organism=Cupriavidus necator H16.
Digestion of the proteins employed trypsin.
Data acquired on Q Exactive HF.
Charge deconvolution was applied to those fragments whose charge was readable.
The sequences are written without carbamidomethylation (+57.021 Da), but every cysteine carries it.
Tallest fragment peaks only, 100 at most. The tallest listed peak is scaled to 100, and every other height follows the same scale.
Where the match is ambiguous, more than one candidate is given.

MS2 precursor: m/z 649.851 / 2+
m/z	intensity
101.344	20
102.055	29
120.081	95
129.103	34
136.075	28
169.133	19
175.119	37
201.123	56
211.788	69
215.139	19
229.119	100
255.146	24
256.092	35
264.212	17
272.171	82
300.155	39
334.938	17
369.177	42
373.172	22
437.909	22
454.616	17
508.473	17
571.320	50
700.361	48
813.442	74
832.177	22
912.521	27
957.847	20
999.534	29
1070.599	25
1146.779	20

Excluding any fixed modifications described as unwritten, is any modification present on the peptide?
No, none.

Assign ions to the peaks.
y1 +R (175.119), y2 +P (272.171), y5 +GLE (571.320), y6 +E (700.361), y7 +I (813.442), y8 +V (912.521), b2 +ID (229.119), b3 +A (300.155), y2-NH3 (255.146), b4-H2O (369.177), a2 (201.123), int DASV (373.172), E immonium (102.055)

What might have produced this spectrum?
IDASVIEGLEPR
Est. probability: 99%
Other contenders: -

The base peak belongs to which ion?
The ion b2 accounts for m/z 229.119: the first 2 residues (ID), charge 1+.

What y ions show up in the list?
y1, y2, y5, y6, y7 and y8.

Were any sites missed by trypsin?
Zero.